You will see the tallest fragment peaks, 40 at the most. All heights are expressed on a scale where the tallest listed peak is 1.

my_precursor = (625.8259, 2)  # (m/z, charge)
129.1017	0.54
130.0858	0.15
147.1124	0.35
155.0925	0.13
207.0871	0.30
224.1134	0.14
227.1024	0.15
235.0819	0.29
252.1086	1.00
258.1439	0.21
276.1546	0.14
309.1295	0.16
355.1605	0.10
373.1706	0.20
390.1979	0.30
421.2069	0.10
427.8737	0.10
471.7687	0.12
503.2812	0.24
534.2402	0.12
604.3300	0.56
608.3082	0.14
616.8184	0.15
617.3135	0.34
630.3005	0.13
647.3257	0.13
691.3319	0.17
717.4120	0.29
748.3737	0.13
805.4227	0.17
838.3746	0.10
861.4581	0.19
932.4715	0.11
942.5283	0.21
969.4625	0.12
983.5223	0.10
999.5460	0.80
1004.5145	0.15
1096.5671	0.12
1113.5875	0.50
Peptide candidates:
1. HNGPQITLNEK (almost certain, 99%)
Modifications: none | Chemical formula: C53H87N17O18 | Precursor mass error: -3.4 ppm | Intensity explained: 80% | Protein: Uncharacterized protein (Fjoh_0079, A5FNU9) | Residues: 191-201 | Protein's organism: Flavobacterium johnsoniae
Fragment ions:
147.1124  y1
276.1546  y2
390.1979  y3
503.2812  y4
604.3300  y5
717.4120  y6
942.5283  y8
471.7687  y8^2
999.5460  y9
1113.5875  y10
252.1086  b2
309.1295  b3
534.2402  b5
647.3257  b6
748.3737  b7
861.4581  b8
129.1017  y1-H2O
130.0858  y1-NH3
258.1439  y2-H2O
373.1706  y3-NH3
1096.5671  y10-NH3
235.0819  b2-NH3
630.3005  b6-NH3
224.1134  a2
616.8184  p-H2O^2
617.3135  p-NH3^2

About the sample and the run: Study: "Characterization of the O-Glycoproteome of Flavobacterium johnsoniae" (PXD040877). Sample: Flavobacterium johnsoniae UW101. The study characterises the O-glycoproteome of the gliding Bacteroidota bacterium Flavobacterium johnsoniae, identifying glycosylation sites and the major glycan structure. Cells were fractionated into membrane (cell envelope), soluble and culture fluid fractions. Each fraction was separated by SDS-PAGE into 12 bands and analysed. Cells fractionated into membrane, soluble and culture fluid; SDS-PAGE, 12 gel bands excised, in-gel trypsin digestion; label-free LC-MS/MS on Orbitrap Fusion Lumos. Sample details: strain: UW101; extract: SDS-PAGE gel bands, trypsin digest. Digestion protease: trypsin. What were the spectra measured on? Orbitrap Fusion Lumos.